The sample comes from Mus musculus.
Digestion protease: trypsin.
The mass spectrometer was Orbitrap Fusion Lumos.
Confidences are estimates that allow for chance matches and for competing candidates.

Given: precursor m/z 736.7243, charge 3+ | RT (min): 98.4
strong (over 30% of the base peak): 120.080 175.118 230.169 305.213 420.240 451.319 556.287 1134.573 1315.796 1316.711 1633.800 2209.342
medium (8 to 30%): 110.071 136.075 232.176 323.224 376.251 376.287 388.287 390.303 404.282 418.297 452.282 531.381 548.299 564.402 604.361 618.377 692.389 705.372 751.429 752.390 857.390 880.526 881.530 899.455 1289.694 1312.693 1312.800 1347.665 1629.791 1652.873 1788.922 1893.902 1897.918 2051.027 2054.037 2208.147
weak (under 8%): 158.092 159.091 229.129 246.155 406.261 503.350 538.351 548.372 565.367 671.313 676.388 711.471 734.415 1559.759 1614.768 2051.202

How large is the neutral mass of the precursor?
Applying (m/z − 1.00728) × 3 yields 2207.151 Da.

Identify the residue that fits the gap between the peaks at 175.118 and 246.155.
Spacing 71.037 -> alanine (A), residue mass 71.037.

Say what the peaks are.
| m/z | ion |
|---|---|
| 175.118 | y(1) |
| 246.155 | y(2) |
| 556.287 | y(4) |
| 671.313 | y(5) |
| 857.390 | y(6) |
| 1289.694 | y(7) |
| 752.390 | y(9)^2+ |
| 1788.922 | y(12) |
| 420.240 | b(1) |
| 705.372 | b(4) |
| 676.388 | b(7)^2+ |
| 1652.873 | b(9) |
| 158.092 | y(1)-17 |
| 229.129 | y(2)-17 |
| 2208.147 | precursor |
| 734.415 | int. DK[+304.2071]W |
| 120.080 | immonium F |
| 136.075 | immonium Y |
| 159.091 | immonium W |
| 305.213 | whole tag |

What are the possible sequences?
[+304.2071]-N[+0.9840]GIDVDK[+304.2071]WDYFAR
Assignment confidence: 99%

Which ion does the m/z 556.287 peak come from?
mz=556.287; ion=y(4); description=the last 4 residues (YFAR), charge 1+

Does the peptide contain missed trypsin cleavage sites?
1 altogether: after K7.

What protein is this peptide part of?
Deoxynucleoside triphosphate triphosphohydrolase SAMHD1 (Samhd1, Q60710), residues 338 to 350.

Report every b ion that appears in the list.
b1, b4, b7 and b9.